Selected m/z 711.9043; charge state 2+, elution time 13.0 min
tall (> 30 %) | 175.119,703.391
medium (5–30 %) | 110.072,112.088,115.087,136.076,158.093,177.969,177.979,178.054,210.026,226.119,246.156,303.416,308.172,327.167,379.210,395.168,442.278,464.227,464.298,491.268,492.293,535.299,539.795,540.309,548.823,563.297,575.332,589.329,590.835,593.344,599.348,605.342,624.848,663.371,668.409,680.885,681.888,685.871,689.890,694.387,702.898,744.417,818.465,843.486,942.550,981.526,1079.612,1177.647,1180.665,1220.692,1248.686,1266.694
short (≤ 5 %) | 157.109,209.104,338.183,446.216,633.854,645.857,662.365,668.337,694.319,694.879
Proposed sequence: PQTHVVRYPVAR - confident
Mods: none
Chemical formula: C64H103N21O16
Monoisotopic mass: 1421.7892 Da
Share of listed intensity explained: 68%
Backbone bonds with an ion: 11 of 11
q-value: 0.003
Species: Candidatus Nitrospira
Observed mass: 1421.794 Da
Order taken from the database: none
Assignments:
m/z 703.391: prec-NH3 2+
m/z 175.119: y(1)
m/z 1248.686: b(11)
m/z 843.486: y(7)-NH3
m/z 226.119: b(2)
m/z 702.898: prec-H2O 2+
m/z 110.072: imm H
m/z 1220.692: a(11)
m/z 942.550: y(8)-NH3
m/z 1079.612: y(9)-NH3
m/z 464.227: b(4)
m/z 327.167: b(3)
m/z 605.342: y(5)
m/z 599.348: y(10) 2+
m/z 1180.665: y(10)-NH3
m/z 624.848: b(11) 2+
m/z 744.417: y(6)-NH3
m/z 442.278: y(4)
m/z 589.329: b(10) 2+
m/z 590.835: y(10)-NH3 2+
m/z 548.823: y(9) 2+
m/z 563.297: b(5)
m/z 491.268: b(8) 2+
m/z 818.465: b(7)
m/z 535.299: a(5)
m/z 540.309: y(9)-NH3 2+
m/z 1177.647: b(10)
m/z 246.156: y(2)
m/z 158.093: y(1)-NH3
m/z 539.795: b(9) 2+
m/z 136.076: imm Y
m/z 112.088: imm R-NH3
m/z 981.526: b(8)
m/z 663.371: y(11) 2+
m/z 446.216: b(4)-H2O
m/z 338.183: THV internal
m/z 662.365: b(6)
m/z 157.109: y(1)-H2O

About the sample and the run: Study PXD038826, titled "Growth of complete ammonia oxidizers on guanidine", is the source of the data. Biological source: Candidatus Nitrospira inopinata. Digest: trypsin. Mass spectrometer Q Exactive HF, fragmentation HCD.